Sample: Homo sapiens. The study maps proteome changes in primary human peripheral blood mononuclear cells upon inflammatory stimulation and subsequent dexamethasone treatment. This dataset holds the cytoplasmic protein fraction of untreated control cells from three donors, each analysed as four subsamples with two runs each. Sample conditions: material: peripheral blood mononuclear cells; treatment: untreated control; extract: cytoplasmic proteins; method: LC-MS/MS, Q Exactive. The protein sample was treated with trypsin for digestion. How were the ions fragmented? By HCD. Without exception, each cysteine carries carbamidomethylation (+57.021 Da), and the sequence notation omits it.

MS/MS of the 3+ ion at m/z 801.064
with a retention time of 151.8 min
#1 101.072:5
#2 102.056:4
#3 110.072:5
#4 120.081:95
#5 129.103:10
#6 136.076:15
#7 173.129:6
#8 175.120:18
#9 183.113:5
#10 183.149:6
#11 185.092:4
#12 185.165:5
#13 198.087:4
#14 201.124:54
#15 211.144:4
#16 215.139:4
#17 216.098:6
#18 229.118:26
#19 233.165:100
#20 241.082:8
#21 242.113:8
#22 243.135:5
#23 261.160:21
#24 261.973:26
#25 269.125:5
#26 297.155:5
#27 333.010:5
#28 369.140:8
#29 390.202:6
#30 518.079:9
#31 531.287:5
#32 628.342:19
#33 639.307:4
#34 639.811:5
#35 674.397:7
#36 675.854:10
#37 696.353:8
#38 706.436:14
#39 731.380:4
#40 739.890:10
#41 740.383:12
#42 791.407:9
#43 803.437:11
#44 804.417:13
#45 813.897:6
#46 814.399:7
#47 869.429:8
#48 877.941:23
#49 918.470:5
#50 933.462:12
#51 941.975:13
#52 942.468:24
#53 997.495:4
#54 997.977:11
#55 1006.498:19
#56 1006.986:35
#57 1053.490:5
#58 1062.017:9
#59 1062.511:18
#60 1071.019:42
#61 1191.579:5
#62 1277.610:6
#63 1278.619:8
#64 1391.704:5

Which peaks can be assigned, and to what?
{"Imm-Q": 101.072, "Imm-E": 102.056, "Imm-F": 120.081, "y1-H2O": 129.103, "Imm-Y": 136.076, "int IE-CO": 215.139, "a2": 233.165, "int IE": 243.135, "b2": 261.160, "b3": 390.202, "y6": 674.397, "y11^2": 675.854, "y12-NH3^2": 731.380, "y12^2": 739.890, "y7": 803.437, "y13^2": 804.417, "y14-NH3^2": 869.429, "y14^2": 877.941, "y8": 918.470, "y15-NH3^2": 933.462, "y15^2": 941.975, "y16-H2O^2": 997.495, "y16-NH3^2": 997.977, "y16^2": 1006.498, "y17-H2O^2": 1062.017, "y17-NH3^2": 1062.511, "y17^2": 1071.019}

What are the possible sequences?
FIEEQFEQYLRDESGLNRK
P(correct): 0.99

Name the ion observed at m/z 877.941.
The ion observed at m/z 877.941 is y14^2. It represents the last 14 residues (FEQYLRDESGLNRK), charge 2+.